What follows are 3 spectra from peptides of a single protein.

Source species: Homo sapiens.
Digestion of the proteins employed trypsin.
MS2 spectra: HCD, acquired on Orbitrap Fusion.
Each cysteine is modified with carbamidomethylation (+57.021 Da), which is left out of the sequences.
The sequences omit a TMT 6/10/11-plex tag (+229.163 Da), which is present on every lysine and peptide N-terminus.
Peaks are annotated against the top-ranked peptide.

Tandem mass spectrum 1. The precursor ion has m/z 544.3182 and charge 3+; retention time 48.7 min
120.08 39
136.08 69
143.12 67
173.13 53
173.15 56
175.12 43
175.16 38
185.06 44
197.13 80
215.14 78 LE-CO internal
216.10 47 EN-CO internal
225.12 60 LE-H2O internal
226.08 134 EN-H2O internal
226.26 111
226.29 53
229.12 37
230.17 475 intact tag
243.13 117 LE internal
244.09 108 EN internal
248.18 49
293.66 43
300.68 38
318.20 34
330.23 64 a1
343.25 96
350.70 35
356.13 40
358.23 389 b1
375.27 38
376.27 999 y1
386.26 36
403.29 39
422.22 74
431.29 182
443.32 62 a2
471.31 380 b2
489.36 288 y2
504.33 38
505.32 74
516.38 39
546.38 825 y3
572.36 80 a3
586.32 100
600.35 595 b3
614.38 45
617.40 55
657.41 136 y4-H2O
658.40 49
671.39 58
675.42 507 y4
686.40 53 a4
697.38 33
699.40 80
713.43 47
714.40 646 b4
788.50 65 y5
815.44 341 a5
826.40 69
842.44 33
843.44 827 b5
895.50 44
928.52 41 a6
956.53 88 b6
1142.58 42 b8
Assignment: QLENELEGLK [very strong, 99%]

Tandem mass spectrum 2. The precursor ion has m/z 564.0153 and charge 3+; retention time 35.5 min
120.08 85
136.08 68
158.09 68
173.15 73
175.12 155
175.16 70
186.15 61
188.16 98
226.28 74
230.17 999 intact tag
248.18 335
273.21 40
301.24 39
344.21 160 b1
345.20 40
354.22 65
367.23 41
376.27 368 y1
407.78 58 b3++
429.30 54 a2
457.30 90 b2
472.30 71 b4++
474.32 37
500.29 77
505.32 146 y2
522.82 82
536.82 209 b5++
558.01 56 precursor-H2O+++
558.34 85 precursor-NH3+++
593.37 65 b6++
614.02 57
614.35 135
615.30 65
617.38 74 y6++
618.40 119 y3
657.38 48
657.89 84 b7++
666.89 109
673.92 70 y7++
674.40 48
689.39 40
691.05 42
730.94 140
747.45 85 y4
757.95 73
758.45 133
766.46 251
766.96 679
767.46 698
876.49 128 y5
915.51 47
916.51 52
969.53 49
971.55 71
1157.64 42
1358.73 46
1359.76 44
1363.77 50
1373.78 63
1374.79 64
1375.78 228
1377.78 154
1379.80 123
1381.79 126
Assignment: NLKEEIEK [very strong, 99%]

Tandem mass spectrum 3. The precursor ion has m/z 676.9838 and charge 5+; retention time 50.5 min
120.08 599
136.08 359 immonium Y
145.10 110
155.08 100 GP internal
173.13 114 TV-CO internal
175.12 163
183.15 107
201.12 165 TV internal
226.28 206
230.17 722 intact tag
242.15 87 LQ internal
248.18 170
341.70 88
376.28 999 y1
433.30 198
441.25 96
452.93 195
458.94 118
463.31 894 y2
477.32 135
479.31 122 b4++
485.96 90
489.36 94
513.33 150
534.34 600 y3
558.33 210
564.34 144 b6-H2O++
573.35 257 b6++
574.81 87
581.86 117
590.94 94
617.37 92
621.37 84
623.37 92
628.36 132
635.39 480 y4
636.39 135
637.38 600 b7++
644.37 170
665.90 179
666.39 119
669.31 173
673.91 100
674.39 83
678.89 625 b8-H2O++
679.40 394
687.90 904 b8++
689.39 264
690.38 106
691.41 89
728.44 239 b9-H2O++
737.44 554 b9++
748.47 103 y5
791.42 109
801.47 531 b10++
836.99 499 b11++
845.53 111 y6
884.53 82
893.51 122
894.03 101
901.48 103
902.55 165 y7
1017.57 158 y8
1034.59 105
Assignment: KLQESTQTVQALQYSTVDGPLTASK [very strong, 99%]

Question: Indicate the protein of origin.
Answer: Serine/threonine-protein kinase MRCK alpha (CDC42BPA, Q5VT25).